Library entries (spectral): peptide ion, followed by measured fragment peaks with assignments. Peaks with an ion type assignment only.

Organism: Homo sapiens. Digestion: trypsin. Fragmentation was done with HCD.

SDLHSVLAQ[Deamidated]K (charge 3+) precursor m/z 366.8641
110.072	98	imm(H)
129.102	93	y1-H2O
130.086	35	y1-NH3
147.113	80	y1
175.071	30	a2
203.066	28	b2
251.149	45	int LH
258.144	34	y2-H2O
276.155	13	y2
347.191	56	y3
383.215	27	y7-H2O(2+)
392.221	100	y7(2+)
453.206	11	b4
460.274	54	y4
506.273	29	y9(2+)
621.296	24	b6-H2O
646.379	53	y6
Est. probability: 99%

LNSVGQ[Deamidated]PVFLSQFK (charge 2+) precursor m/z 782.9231
129.102	3	y1-H2O
159.113	10	int SV-CO
187.108	3	int SV
211.108	6	b2-NH3
228.134	37	b2
283.142	5	int NSV-H2O
294.182	9	y2
297.156	38	b3-H2O
301.153	4	int NSV
315.167	23	b3
396.226	14	b4-H2O
422.240	3	y3
457.283	3	int PVFL
509.272	23	y4
582.292	10	b6-H2O
583.273	8	b6-NH3
622.359	13	y5
769.432	16	y6
965.545	100	y8
1094.587	4	y9
1151.614	51	y10
1250.670	4	y11
Est. probability: 99%

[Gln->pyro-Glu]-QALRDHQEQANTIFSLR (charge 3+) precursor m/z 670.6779
175.118	9	y1
352.676	6	b6(2+)
375.232	12	y3
416.706	38	b7(2+)
481.225	48	b8(2+)
522.301	50	y4
545.257	74	b9(2+)
580.773	32	b10(2+)
635.388	35	y5
637.795	13	b11(2+)
664.673	8	precursor-H2O(3+)
665.002	58	precursor-NH3(3+)
665.333	100	precursor-NH3(3+) 13C
679.317	12	b12-H2O(2+)
704.343	59	b6
736.432	30	y6
850.479	45	y7
921.518	32	y8
961.444	12	b8
1049.576	12	y9
1178.619	10	y10
Est. probability: 99%